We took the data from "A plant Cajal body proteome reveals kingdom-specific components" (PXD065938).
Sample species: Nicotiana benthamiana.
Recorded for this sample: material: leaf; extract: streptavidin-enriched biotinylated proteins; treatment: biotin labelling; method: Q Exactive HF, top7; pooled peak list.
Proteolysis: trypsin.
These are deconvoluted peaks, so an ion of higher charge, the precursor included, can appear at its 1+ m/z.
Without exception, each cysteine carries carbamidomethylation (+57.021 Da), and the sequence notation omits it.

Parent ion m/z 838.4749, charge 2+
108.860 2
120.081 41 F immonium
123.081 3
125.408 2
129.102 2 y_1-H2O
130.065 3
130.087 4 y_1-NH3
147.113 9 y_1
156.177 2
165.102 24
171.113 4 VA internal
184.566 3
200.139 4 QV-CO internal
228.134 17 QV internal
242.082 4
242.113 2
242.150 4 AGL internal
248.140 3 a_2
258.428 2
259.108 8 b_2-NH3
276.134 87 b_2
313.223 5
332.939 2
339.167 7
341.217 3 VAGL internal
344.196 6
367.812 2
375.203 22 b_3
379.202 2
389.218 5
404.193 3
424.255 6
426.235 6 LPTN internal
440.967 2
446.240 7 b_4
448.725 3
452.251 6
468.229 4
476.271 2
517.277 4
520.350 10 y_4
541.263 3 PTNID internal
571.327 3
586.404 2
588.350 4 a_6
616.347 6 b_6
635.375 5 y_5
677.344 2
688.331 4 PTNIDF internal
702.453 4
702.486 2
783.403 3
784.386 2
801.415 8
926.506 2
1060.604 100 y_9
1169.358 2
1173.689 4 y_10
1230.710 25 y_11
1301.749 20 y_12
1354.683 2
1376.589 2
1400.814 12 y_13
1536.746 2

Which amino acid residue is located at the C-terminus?
Lysine (K)

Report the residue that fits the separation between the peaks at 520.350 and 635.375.
Gap 115.025: aspartate (D), residue mass 115.027.

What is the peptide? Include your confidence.
FQVAGLPTNIDFLIK
Probability correct: 0.99

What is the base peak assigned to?
The peak at m/z 1060.604 is y_9: the last 9 residues (PTNIDFLIK), charge 1+.